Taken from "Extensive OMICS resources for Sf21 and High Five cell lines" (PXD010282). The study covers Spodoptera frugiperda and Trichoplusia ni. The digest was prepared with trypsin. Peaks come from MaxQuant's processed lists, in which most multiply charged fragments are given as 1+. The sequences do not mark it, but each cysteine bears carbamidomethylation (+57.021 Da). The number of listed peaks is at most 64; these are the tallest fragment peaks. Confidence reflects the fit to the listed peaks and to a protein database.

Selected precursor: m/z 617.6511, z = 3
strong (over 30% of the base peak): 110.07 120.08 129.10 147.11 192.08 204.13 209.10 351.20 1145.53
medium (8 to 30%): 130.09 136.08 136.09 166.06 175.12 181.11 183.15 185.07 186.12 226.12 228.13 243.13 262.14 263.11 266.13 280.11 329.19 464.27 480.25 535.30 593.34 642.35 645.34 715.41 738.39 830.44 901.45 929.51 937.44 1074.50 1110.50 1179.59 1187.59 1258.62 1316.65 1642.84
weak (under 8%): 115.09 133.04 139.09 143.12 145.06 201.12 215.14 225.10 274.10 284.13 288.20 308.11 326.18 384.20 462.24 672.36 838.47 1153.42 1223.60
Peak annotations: y1 at 147.11, y2 at 204.13, y3 at 351.20, y4 at 480.25, y10 at 1179.59, y11 at 1316.65, y15 at 1642.84, b2 at 209.10, b3 at 266.13, b6 at 535.30, b7 at 672.36, b11 at 1145.53, b12 at 1258.62, y1-H2O at 129.10, y1-NH3 at 130.09, y2-H2O at 186.12, y4-H2O at 462.24, a2 at 181.11, EI-CO internal at 215.14, HS internal at 225.10, GIG internal at 228.13, EI internal at 243.13, immonium H at 110.07, immonium F at 120.08
Call: AHGIGVHSQEEILEFGK
Probability: 0.99
Could also be: none
PTMs: none
Elemental formula: C82H127N23O26
Cleavages seen: 10 of 16
Precursor neutral mass: 1849.931 Da
Order taken from the database: A1-H2, I4-V6, S8-E11